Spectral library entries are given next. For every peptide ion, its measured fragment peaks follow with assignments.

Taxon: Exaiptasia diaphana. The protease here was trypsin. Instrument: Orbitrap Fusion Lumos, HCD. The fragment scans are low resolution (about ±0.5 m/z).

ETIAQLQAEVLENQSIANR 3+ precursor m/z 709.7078
BEGIN PEAKS
1143.5 : 30 "y10"
1045.4 : 33 "y9 13C"
1044.4 : 68 "y9"
1028.3 : 37
984.3 : 42 "b9"
966.4 : 44
965.4 : 49
943.6 : 34
932.3 : 48 "y8 13C"
931.3 : 91 "y8"
916.4 : 37
915.4 : 42
914.4 : 47
851.4 : 34
849.4 : 31
804.3 : 40
803.3 : 43 "y7 13C"
802.3 : 85 "y7"
785.3 : 36
784.4 : 30
743.4 : 32
722.3 : 43
701.1 : 38
693.2 : 30
692.3 : 57
691.3 : 54
688.2 : 54 "y6"
656.3 : 37 "b6"
639.3 : 35
638.3 : 41
622.4 : 31
609.3 : 50
563.2 : 41
561.4 : 39 "y5 13C"
560.3 : 100 "y5"
543.2 : 37 "b5"
526.2 : 30
525.2 : 34
510.2 : 45
473.2 : 44 "y4"
442.2 : 31
397.1 : 38
360.1 : 52 "y3"
326.1 : 42
311.2 : 30
310.1 : 30
244.1 : 38
243.1 : 43
242.1 : 38
226.1 : 32
215.1 : 61
213.1 : 58
201.1 : 45
200.1 : 54
199.1 : 29 "b4-H2O++"
187.1 : 35
185.2 : 80
175.1 : 35 "y1"
159.0 : 31
147.1 : 36
136.0 : 37
130.1 : 36
129.1 : 65
120.1 : 89
END PEAKS
P(correct): 99%

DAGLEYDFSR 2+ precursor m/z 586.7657
BEGIN PEAKS
987.3 : 24
986.4 : 30 "y8"
931.4 : 15
930.4 : 17
817.3 : 26 "y6 13C"
816.3 : 61 "y6"
801.4 : 17
788.5 : 22
787.5 : 54
784.3 : 14
779.6 : 45
778.7 : 58
770.5 : 13
724.5 : 20
723.5 : 75
716.4 : 14
688.3 : 22 "y5 13C"
687.3 : 50 "y5"
671.4 : 24
666.5 : 20
658.5 : 15
656.3 : 13
645.3 : 18
617.4 : 25
616.7 : 26
599.5 : 19
569.2 : 14
560.4 : 14
559.4 : 67
558.3 : 20
557.3 : 19
524.2 : 16 "y4"
519.5 : 25
409.2 : 18 "y3"
392.1 : 13 "y3-NH3"
359.2 : 19
329.1 : 14 "a4"
325.1 : 15
246.2 : 32
245.1 : 18
244.1 : 49 "b3"
243.1 : 22
242.1 : 25
227.1 : 19
226.1 : 14 "b3-H2O"
215.2 : 20
214.1 : 27
201.1 : 14
199.1 : 26
187.1 : 28 "b2"
186.1 : 19
185.1 : 37
175.1 : 15 "y1"
173.1 : 13
171.1 : 14
159.1 : 40 "a2"
158.1 : 18
157.1 : 100 "y1-H2O"
147.1 : 45
143.1 : 33
136.1 : 20 "imm Y"
130.1 : 30
129.1 : 51
120.1 : 28 "imm F"
END PEAKS
P(correct): 99%

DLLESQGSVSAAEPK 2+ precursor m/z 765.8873
BEGIN PEAKS
1329.5 : 19
1328.5 : 20
1232.3 : 17
1231.4 : 25
1190.4 : 16 "y12 13C"
1189.4 : 27 "y12"
1145.4 : 26
1144.4 : 33
1061.4 : 27 "y11 13C"
1060.4 : 61 "y11"
982.4 : 31
981.3 : 70
975.3 : 17
973.4 : 22 "y10"
915.4 : 17
910.4 : 18
909.4 : 30
883.3 : 57
882.3 : 100
846.3 : 25 "y9 13C"
845.3 : 47 "y9"
812.3 : 20
811.3 : 48
756.6 : 17
748.4 : 19
702.3 : 15
701.3 : 20 "y7"
684.3 : 17
665.2 : 22
664.3 : 37
654.0 : 16
617.3 : 16
602.3 : 31 "y6"
585.3 : 19
490.2 : 17
489.1 : 17
471.3 : 17 "b4"
455.2 : 15
447.2 : 17
444.2 : 16 "y4"
356.0 : 17
355.1 : 25 "y3-H2O"
348.1 : 32
342.1 : 25 "b3"
330.1 : 34
244.1 : 55 "y2"
243.1 : 25
229.1 : 65 "b2"
228.1 : 17
227.1 : 16
226.1 : 17 "y2-H2O"
215.1 : 16
201.1 : 54 "a2"
199.1 : 19
186.1 : 16
185.1 : 43
175.1 : 37
159.0 : 16
157.0 : 20
147.1 : 17 "y1"
143.1 : 18
136.1 : 29
130.0 : 23
129.0 : 39 "y1-H2O"
END PEAKS
P(correct): 99%

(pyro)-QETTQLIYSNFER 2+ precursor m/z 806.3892
BEGIN PEAKS
1169.5 : 19 "y9"
1042.4 : 27 "y8 13C"
1041.4 : 46 "y8"
1024.4 : 20
959.5 : 28
929.3 : 32 "y7 13C"
928.3 : 69 "y7"
925.5 : 19
872.3 : 20
851.3 : 17
816.3 : 42 "y6 13C"
815.3 : 100 "y6"
797.3 : 20
785.4 : 19
773.3 : 29
758.2 : 19
684.2 : 35 "b6"
652.2 : 44 "y5"
645.2 : 33
635.2 : 32
628.2 : 17
617.2 : 18
574.3 : 22
573.2 : 19
571.2 : 30 "b5"
553.2 : 24 "b5-H2O"
547.2 : 21
546.2 : 66
515.3 : 27
511.9 : 67
475.1 : 37
473.1 : 22
472.2 : 54
443.2 : 22 "b4"
425.1 : 39 "b4-H2O"
416.2 : 19
407.1 : 23
343.1 : 20
331.1 : 19
315.1 : 19
312.1 : 20
294.2 : 18
289.1 : 24
286.1 : 19 "y2-H2O"
276.1 : 21
261.1 : 19
258.1 : 30
244.1 : 23
242.2 : 19
235.1 : 20
234.1 : 31
230.1 : 19
229.1 : 17
201.1 : 19
185.1 : 24
175.1 : 28 "y1"
171.2 : 21
159.0 : 19
147.1 : 26
143.1 : 18
136.0 : 32 "imm Y"
130.1 : 24
129.2 : 38
120.1 : 56 "imm F"
END PEAKS
P(correct): 99%

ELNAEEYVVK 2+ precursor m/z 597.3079
BEGIN PEAKS
1093.5 : 28
981.4 : 19
953.4 : 24
952.4 : 67
951.4 : 61 "y8"
934.3 : 25 "y8-NH3"
931.4 : 34 "b8-H2O 13C"
930.4 : 80 "b8-H2O"
929.4 : 30
898.4 : 29
869.5 : 28
868.4 : 52
838.3 : 25 "y7 13C"
837.4 : 51 "y7"
793.3 : 32
792.4 : 41
767.3 : 24 "y6 13C"
766.3 : 51 "y6"
744.3 : 19
638.3 : 20 "y5 13C"
637.3 : 36 "y5"
588.0 : 22
580.3 : 22
579.2 : 20
558.0 : 20
515.3 : 19
508.2 : 27 "y4"
491.3 : 22 "y4-NH3"
459.4 : 24
434.6 : 28
428.2 : 19
427.2 : 22
426.2 : 38
422.3 : 19
383.2 : 23
345.1 : 22 "y3"
340.1 : 21
339.1 : 59 "b3-H2O"
246.1 : 29 "y2"
244.1 : 22
243.1 : 25 "b2"
242.1 : 22
235.1 : 41
228.1 : 21 "y2-H2O"
225.1 : 30 "b2-H2O"
216.0 : 21
215.1 : 100 "a2"
213.1 : 45
201.0 : 22
200.1 : 20
199.1 : 29
197.1 : 55
187.0 : 22
185.1 : 42
175.1 : 27
171.0 : 31
169.0 : 19
159.0 : 32
147.1 : 47 "y1"
143.1 : 48
136.0 : 75 "imm Y"
130.0 : 38
129.1 : 77 "y1-H2O"
120.1 : 34
END PEAKS
P(correct): 99%

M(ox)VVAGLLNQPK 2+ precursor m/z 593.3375
BEGIN PEAKS
1016.4 : 68
960.4 : 29
945.4 : 36
940.5 : 42 "y9 13C"
939.4 : 74 "y9"
930.4 : 23
901.4 : 32
891.3 : 27
858.3 : 21
841.4 : 59 "y8 13C"
840.4 : 90 "y8"
832.3 : 60
820.3 : 25
774.4 : 21
770.3 : 27 "y7 13C"
769.4 : 48 "y7"
752.4 : 21
751.5 : 23
747.6 : 21
745.2 : 22
703.3 : 26
673.2 : 31
631.2 : 35
630.2 : 25
603.2 : 26
588.2 : 23
584.4 : 38 "p-H2O++"
576.2 : 21
570.3 : 22
555.4 : 29
552.3 : 23
533.4 : 26
529.2 : 36
525.0 : 21
486.2 : 25 "y4"
355.0 : 36
346.1 : 58 "b3"
284.1 : 21
257.1 : 23
247.1 : 54 "b2"
246.1 : 25
244.1 : 38 "y2"
242.1 : 52
228.1 : 38
219.1 : 94 "a2"
215.1 : 22
201.0 : 27
199.1 : 30
187.1 : 31
185.1 : 29
183.1 : 27
175.1 : 32
171.1 : 49
169.0 : 23
159.0 : 24
157.0 : 29
155.0 : 22
147.1 : 37 "y1"
143.0 : 83
141.1 : 31
136.1 : 41
130.0 : 29
129.1 : 100 "y1-H2O"
120.1 : 33 "a1"
END PEAKS
P(correct): 99%